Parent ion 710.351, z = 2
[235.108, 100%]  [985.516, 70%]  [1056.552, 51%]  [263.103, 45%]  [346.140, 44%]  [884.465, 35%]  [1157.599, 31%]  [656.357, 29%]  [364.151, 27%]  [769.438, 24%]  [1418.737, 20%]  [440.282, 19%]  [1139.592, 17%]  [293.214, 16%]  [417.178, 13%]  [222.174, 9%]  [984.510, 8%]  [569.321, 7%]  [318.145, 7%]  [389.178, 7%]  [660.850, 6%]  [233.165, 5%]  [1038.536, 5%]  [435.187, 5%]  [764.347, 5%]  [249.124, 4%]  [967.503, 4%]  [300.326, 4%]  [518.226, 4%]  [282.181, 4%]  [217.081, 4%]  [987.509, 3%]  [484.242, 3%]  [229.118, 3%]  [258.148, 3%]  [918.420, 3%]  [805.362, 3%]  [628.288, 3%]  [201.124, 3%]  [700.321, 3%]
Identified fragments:
mz,ion
222.174,y2 +AK[+4.0251]
293.214,y3 +A
440.282,y4 +F
569.321,y5 +E
656.357,y6 +S
769.438,y7 +L
884.465,y8 +D
985.516,y9 +T
1056.552,y10 +A
1157.599,y11 +T
263.103,b2 +DF
364.151,b3 +T
435.187,b4 +A
764.347,b7 +TDL
967.503,y9-H2O
1038.536,y10-H2O
1139.592,y11-H2O
346.140,b3-H2O
417.178,b4-H2O
518.226,b5-H2O
235.108,a2
201.124,LS internal
217.081,TD internal
229.118,DL internal
249.124,FT internal
Candidates, best first:
1) DFTATDLSEFAAK[+4.0251] 99%
Modifications: a SILAC label on K13; Elemental formula: C63H90[2H]4N14O23; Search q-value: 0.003; Organism: Homo sapiens; Neutral mass: 1418.687 Da; Order not shown by the fragments: D1-F2, A12-K13

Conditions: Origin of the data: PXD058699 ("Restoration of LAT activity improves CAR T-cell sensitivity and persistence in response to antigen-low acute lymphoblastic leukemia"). The sample under study is from Homo sapiens. The protease here was trypsin. Data acquired on Q Exactive HF-X. Multiply charged fragments may be listed at their singly charged m/z, since the data were charge-deconvoluted.